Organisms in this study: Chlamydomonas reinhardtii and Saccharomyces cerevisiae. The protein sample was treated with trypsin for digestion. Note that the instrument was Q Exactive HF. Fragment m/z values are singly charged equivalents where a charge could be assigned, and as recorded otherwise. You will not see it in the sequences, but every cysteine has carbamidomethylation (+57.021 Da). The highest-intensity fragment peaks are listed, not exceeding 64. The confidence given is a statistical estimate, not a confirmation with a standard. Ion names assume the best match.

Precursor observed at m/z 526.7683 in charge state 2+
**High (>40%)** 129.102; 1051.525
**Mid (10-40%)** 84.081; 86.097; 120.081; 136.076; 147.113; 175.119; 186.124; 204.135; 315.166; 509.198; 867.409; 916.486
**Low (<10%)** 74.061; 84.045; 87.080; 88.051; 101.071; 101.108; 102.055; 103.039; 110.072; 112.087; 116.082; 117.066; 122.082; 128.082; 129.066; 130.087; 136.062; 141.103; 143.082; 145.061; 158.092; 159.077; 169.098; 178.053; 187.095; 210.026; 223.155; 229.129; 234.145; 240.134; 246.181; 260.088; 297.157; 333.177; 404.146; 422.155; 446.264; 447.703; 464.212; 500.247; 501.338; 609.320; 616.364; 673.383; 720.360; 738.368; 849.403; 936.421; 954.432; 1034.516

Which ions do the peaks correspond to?
y1+ +K = 147.113; y2+ +G = 204.135; y3+ +E = 333.177; y4+ +L = 446.264; y5+ +Y = 609.320; y6+ +E = 738.368; y7+ +E = 867.409; b2+ +GK = 186.124; b3+ +E = 315.166; b6+ +EYL = 720.360; b7+ +E = 849.403; y1-H2O+ = 129.102; y1-NH3+ = 130.087; b2-NH3+ = 169.098; b3-H2O+ = 297.157; int(EEY-H2O) = 404.146; int(EEY) = 422.155; immonium E-H2O = 84.045; immonium K-NH3 = 84.081; immonium L/I = 86.097; immonium K = 101.108; immonium E = 102.055; immonium Y = 136.076

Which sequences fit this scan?
GKEEYLEGK [0.99]

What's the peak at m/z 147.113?
The peak at m/z 147.113 is y1+: the last residue (K), charge 1+.